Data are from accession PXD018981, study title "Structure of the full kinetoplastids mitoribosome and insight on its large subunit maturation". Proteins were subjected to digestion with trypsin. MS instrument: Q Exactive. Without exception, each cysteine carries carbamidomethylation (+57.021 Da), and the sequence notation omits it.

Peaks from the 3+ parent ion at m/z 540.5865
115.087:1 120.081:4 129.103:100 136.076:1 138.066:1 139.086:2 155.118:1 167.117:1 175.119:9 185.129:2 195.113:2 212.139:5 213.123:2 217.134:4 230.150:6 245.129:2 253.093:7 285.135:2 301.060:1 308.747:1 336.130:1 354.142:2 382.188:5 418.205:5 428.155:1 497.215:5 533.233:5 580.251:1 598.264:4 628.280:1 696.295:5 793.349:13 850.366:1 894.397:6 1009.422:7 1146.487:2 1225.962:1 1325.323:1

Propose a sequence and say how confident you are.
- TKPFHDTPYDQDR (0.98)

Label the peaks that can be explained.
175.119 (y1 +R) | 418.205 (y3 +QD) | 533.233 (y4 +D) | 696.295 (y5 +Y) | 793.349 (y6 +P) | 894.397 (y7 +T) | 1009.422 (y8 +D) | 1146.487 (y9 +H) | 230.150 (b2 +TK) | 212.139 (b2-18) | 213.123 (b2-17) | 336.130 (int(HDT-18)) | 354.142 (int(HDT)) | 382.188 (int(PFH)) | 497.215 (int(PFHD)) | 598.264 (int(PFHDT)) | 120.081 (imm F) | 136.076 (imm Y)

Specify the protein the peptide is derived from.
Uncharacterized protein (LtaPh_3637500, A0A640KV49, Leishmania tarentolae), residues 22 to 34.